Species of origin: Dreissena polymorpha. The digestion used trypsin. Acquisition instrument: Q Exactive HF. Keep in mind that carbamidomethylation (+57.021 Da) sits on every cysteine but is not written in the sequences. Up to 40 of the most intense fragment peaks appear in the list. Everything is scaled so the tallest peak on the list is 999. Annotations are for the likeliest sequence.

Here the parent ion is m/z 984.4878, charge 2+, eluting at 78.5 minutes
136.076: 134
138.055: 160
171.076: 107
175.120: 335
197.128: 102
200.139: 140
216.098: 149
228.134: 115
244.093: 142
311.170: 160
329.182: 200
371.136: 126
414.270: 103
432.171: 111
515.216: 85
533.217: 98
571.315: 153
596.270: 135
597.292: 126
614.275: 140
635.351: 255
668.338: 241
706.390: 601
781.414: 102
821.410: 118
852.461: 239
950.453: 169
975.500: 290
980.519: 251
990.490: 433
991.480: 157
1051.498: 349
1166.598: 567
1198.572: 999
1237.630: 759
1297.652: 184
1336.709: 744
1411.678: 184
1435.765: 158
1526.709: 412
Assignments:
175.120  y1 +R
635.351  y5
706.390  y6 +A
821.410  y7 +D
950.453  y8 +E
1051.498  y9 +T
1198.572  y10 +F
1297.652  y11 +V
1411.678  y12 +N
1526.709  y13 +D
329.182  b3 +LTN
197.128  b2-H2O
311.170  b3-H2O
975.500  parent-H2O++
200.139  internal NI-CO
216.098  internal TN
228.134  internal NI
136.076  imm. Y
Assignment: LTNIDNVFTEDAPYSLR
Confidence: 99%
Calculated monoisotopic mass: 1966.9636 Da | Matched intensity: 49% | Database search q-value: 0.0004 | Protein match: Uncharacterized protein (DPMN_118365, A0A9D4GMZ2) | Location: 489-505 | Taxon: Dreissena polymorpha | Observed mass: 1966.961 Da | Order not fixed by the main ion series: L1-N3, P13-L16